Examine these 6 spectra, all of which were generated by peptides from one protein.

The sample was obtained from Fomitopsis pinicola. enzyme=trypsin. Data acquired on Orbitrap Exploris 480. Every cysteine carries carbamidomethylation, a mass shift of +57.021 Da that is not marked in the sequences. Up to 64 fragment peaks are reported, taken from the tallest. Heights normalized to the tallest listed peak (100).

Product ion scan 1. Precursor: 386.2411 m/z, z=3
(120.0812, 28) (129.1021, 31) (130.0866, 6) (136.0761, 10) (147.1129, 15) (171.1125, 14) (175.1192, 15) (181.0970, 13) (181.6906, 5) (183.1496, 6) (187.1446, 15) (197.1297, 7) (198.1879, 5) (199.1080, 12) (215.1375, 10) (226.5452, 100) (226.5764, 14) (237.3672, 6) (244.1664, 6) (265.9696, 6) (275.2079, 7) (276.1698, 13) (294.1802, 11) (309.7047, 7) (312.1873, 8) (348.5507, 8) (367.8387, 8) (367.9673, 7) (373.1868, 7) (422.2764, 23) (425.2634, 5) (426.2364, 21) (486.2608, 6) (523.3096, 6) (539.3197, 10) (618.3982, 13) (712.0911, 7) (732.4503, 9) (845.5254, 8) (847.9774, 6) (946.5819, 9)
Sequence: IPTLNPVFKK
Match confidence: confident, 99%
Fragment matches:
m/z 120.0812: Imm-F
m/z 129.1021: y1-H2O
m/z 130.0866: y1-NH3
m/z 147.1129: y1
m/z 183.1496: a2
m/z 275.2079: y2
m/z 294.1802: b3-H2O
m/z 309.7047: y5²⁺
m/z 422.2764: y3
m/z 426.2364: PTLN internal
m/z 539.3197: b5
m/z 618.3982: y5
m/z 845.5254: y7
m/z 946.5819: y8

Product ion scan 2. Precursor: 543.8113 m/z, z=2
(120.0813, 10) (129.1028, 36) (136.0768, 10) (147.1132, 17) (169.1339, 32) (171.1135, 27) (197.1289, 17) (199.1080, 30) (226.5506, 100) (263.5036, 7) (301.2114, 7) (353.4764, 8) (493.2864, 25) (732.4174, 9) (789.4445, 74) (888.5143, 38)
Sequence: TPVGSLNGTLK
Match confidence: confident, 99%
Fragment matches:
m/z 129.1028: y1-H2O
m/z 147.1132: y1
m/z 169.1339: PV-CO internal
m/z 171.1135: a2
m/z 197.1289: PV internal
m/z 199.1080: b2
m/z 493.2864: y10²⁺
m/z 732.4174: y7
m/z 789.4445: y8
m/z 888.5143: y9

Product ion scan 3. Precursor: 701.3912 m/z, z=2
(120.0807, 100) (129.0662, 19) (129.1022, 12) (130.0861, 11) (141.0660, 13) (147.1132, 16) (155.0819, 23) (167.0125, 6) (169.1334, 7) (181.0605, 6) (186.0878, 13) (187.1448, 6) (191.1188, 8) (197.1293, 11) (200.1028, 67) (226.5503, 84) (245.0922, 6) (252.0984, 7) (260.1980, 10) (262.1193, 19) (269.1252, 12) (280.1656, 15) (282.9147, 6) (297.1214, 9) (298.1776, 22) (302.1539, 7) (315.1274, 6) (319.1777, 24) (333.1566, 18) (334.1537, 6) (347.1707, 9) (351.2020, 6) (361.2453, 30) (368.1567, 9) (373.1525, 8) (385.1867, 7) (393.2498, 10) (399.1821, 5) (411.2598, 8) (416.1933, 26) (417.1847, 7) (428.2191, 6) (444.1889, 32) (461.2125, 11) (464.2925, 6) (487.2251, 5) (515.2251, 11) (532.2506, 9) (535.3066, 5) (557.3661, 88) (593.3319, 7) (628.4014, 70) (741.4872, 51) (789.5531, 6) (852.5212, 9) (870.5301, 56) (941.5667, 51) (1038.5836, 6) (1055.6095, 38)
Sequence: AGAFNAEIAPVTIK
Match confidence: confident, 99%
Fragment matches:
m/z 120.0807: Imm-F
m/z 129.0662: b2
m/z 129.1022: y1-H2O
m/z 130.0861: y1-NH3
m/z 147.1132: y1
m/z 169.1334: PV-CO internal
m/z 186.0878: NA internal
m/z 197.1293: PV internal
m/z 200.1028: b3
m/z 260.1980: y2
m/z 262.1193: FN internal
m/z 280.1656: PVT-H2O internal
m/z 297.1214: NAE-H2O internal
m/z 298.1776: PVT internal
m/z 315.1274: NAE internal
m/z 319.1777: a4
m/z 333.1566: AFN internal
m/z 347.1707: b4
m/z 361.2453: y3
m/z 411.2598: PVTI internal
m/z 444.1889: b5-NH3
m/z 461.2125: b5
m/z 515.2251: b6-NH3
m/z 532.2506: b6
m/z 557.3661: y5
m/z 593.3319: y11-NH3²⁺
m/z 628.4014: y6
m/z 741.4872: y7
m/z 852.5212: y8-H2O
m/z 870.5301: y8
m/z 941.5667: y9
m/z 1038.5836: y10-NH3
m/z 1055.6095: y10

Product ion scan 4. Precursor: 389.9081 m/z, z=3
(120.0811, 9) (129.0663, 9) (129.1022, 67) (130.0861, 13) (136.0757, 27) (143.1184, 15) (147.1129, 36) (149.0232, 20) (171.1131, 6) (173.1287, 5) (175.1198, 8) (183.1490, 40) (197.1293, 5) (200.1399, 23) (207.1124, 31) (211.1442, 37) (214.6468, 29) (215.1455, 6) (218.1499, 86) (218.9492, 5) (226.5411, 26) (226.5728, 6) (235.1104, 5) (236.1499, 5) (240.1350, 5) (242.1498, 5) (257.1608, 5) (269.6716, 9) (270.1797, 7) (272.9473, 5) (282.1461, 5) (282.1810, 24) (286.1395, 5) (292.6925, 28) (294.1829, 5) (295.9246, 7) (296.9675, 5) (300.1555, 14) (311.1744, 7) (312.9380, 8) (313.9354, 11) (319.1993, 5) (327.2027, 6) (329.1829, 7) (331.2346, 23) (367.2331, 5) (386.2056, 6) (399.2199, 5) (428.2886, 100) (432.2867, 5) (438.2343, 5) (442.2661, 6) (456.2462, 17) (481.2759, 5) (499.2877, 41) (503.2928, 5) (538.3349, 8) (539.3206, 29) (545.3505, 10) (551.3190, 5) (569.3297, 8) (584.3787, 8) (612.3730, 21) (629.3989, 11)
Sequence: AKELGLQPLAK
Match confidence: confident, 99%
Fragment matches:
m/z 129.1022: y1-H2O
m/z 130.0861: y1-NH3
m/z 143.1184: LG-CO internal
m/z 147.1129: y1
m/z 171.1131: LG internal
m/z 183.1490: PL-CO internal
m/z 200.1399: b2
m/z 211.1442: PL internal
m/z 214.6468: y4²⁺
m/z 218.1499: y2
m/z 242.1498: LQ internal
m/z 282.1461: ELG-H2O internal
m/z 282.1810: PLA internal
m/z 300.1555: ELG internal
m/z 311.1744: b3-H2O
m/z 329.1829: b3
m/z 331.2346: y3
m/z 428.2886: y4
m/z 442.2661: b4
m/z 481.2759: b5-H2O
m/z 499.2877: b5
m/z 539.3206: y5-NH3
m/z 584.3787: a6
m/z 612.3730: b6

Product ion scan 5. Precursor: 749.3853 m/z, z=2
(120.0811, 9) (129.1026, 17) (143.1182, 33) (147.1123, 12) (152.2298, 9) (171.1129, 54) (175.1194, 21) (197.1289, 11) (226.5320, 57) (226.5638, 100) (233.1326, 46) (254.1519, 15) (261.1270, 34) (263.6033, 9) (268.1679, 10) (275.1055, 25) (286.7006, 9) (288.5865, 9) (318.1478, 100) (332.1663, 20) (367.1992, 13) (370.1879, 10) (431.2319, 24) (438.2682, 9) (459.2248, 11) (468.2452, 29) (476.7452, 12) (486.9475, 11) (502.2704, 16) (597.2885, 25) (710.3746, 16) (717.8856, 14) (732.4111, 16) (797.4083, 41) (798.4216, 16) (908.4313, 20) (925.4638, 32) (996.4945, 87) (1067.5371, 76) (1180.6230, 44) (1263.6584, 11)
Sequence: AVM[+15.9949]LAAQSIETGYK
Match confidence: confident, 99%
Fragment matches:
m/z 129.1026: y1-H2O
m/z 143.1182: a2
m/z 147.1123: y1
m/z 171.1129: b2
m/z 233.1326: M[+15.9949]L-CO internal
m/z 254.1519: b3-CH4SO
m/z 261.1270: M[+15.9949]L internal
m/z 318.1478: b3
m/z 332.1663: M[+15.9949]LA internal
m/z 367.1992: y3
m/z 431.2319: b4
m/z 438.2682: b5-CH4SO
m/z 468.2452: y4
m/z 502.2704: b5
m/z 597.2885: y5
m/z 710.3746: y6
m/z 797.4083: y7
m/z 908.4313: y8-NH3
m/z 925.4638: y8
m/z 996.4945: y9
m/z 1067.5371: y10
m/z 1180.6230: y11
m/z 1263.6584: y12-CH4SO

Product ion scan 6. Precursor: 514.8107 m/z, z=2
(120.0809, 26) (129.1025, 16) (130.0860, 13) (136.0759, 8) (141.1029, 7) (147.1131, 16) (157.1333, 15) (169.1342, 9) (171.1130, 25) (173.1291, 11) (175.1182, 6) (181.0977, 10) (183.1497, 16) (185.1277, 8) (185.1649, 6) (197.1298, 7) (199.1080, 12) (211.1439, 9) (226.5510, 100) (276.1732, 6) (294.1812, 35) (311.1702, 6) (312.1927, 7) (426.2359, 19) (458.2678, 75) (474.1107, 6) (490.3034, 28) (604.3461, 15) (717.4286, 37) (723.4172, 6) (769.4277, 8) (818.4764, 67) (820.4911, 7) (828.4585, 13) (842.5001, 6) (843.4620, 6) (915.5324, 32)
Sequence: IPTLNPVFK
Match confidence: confident, 99%
Fragment matches:
m/z 120.0809: Imm-F
m/z 129.1025: y1-H2O
m/z 130.0860: y1-NH3
m/z 147.1131: y1
m/z 169.1342: PV-CO internal
m/z 171.1130: PT-CO internal
m/z 181.0977: PT-H2O internal
m/z 183.1497: a2
m/z 197.1298: PV internal
m/z 199.1080: PT internal
m/z 211.1439: b2
m/z 276.1732: y2-H2O
m/z 294.1812: y2
m/z 311.1702: NPV internal
m/z 312.1927: b3
m/z 426.2359: PTLN internal
m/z 458.2678: y8²⁺
m/z 490.3034: y4
m/z 604.3461: y5
m/z 717.4286: y6
m/z 818.4764: y7
m/z 915.5324: y8

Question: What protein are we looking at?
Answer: acetyl-CoA C-acetyltransferase (FOMPIDRAFT_1025840, S8DPX5, Fomitopsis schrenkii).

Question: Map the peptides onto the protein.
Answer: TPVGSLNGTLK (40-50), AVMLAAQSIETGYK (122-135), AGAFNAEIAPVTIK (218-231), IPTLNPVFK (253-261), IPTLNPVFKK (253-262), AKELGLQPLAK (289-299).

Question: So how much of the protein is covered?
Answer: 60 of 415 residues, which is 14%.